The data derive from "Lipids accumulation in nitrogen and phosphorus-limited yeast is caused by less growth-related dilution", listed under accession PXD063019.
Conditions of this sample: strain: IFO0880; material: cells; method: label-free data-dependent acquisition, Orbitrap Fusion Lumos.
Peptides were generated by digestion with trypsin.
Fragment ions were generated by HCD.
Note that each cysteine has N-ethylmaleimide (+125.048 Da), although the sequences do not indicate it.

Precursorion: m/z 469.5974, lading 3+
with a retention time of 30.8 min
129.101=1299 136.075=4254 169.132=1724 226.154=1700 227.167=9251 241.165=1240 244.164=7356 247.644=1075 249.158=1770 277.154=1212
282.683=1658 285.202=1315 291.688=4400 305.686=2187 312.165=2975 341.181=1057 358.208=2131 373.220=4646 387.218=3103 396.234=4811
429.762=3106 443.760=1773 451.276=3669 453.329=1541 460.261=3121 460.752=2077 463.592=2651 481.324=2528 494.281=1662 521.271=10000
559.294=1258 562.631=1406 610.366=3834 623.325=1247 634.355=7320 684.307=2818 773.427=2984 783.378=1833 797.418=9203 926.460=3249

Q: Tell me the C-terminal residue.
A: Lysine [K].

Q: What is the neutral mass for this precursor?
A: Evaluating 3 × (m/z − 1.00728) gives 1405.770 Da.

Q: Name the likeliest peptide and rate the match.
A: RKPVEYIYNPK
Estimated probability: 0.99
Other candidates: none close

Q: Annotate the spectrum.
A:
* 244.164 = y2
* 358.208 = y3
* 521.271 = y4
* 634.355 = y5
* 797.418 = y6
* 926.460 = y7
* 285.202 = b2
* 481.324 = b4
* 241.165 = b4^2
* 610.366 = b5
* 305.686 = b5^2
* 773.427 = b6
* 387.218 = b6^2
* 443.760 = b7^2
* 129.101 = y1-H2O
* 226.154 = y2-H2O
* 341.181 = y3-NH3
* 453.329 = a4
* 463.592 = precursor-H2O^3
* 249.158 = int(YI-CO)
* 277.154 = int(YI)
* 136.075 = imm(Y)